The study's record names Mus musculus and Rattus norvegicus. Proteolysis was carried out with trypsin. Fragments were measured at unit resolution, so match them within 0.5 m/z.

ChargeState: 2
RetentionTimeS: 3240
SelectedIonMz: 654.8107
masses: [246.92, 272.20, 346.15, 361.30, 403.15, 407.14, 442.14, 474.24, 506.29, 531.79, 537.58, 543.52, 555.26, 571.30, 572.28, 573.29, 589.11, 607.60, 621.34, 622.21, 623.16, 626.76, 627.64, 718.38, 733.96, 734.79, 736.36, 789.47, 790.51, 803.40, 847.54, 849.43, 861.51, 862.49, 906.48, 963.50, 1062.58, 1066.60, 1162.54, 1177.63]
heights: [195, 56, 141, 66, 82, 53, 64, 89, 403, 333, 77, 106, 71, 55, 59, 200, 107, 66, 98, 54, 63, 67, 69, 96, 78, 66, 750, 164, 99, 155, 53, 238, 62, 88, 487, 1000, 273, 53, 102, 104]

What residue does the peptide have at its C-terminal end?
Lysine, K.

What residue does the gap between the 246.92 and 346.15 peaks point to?
Between the peaks lies a gap of 99.23, matching valine (V), for which the residue mass is 99.07.

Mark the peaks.
506.29 -> y4, 621.34 -> y5 +D, 736.36 -> y6 +S[+27.9949], 849.43 -> y7 +L, 906.48 -> y8 +G, 963.50 -> y9 +G, 1062.58 -> y10 +V, 531.79 -> y10++, 1177.63 -> y11 +D, 246.92 -> b2 +MD, 346.15 -> b3 +V, 403.15 -> b4 +G, 573.29 -> b6 +GL, 803.40 -> b8 +S[+27.9949]D, 1162.54 -> b11 +PYV, 718.38 -> y6-H2O, 442.14 -> b5-H2O, 555.26 -> b6-H2O

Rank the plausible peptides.
#1 MDVGGLS[+27.9949]DPYVK 0.90

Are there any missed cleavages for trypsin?
Missed cleavages: none.

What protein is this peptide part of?
Synaptotagmin-5 (Syt5, Q9R0N5, Mus musculus), residues 269 to 280 (not unique: other genes encoding it, 5).